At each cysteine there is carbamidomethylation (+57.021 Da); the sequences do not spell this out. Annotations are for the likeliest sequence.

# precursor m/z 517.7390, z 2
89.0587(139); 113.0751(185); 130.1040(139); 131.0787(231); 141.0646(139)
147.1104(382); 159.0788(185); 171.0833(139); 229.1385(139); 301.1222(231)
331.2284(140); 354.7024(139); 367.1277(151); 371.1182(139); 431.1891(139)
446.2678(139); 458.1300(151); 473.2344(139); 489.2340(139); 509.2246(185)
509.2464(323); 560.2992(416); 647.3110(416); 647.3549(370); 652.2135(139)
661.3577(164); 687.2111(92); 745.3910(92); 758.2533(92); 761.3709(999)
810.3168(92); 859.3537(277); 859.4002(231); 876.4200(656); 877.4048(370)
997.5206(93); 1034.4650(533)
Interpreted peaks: y7 761.37, y8 876.42, y5 560.30, y1 147.11, b2 159.08, prec-NH3^2+ 509.22, y3 331.23, b2-H2O 141.06, b4-NH3 371.12, y4 446.27, y9^2+ 489.23, b7-NH3 687.21, b8-NH3 758.25
Match: GTDNSNDAIK
Reliability: confident, 99%
Alternatives: none close
Monoisotopic mass: 1033.4676 Da; Precursor error: -4.0 ppm; Neutral mass: 1033.463 Da; Residues whose order the peaks leave open: N4-S5, A8-I9

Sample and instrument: Sample conditions: organism: Helicobacter pylori. The digest was prepared with trypsin.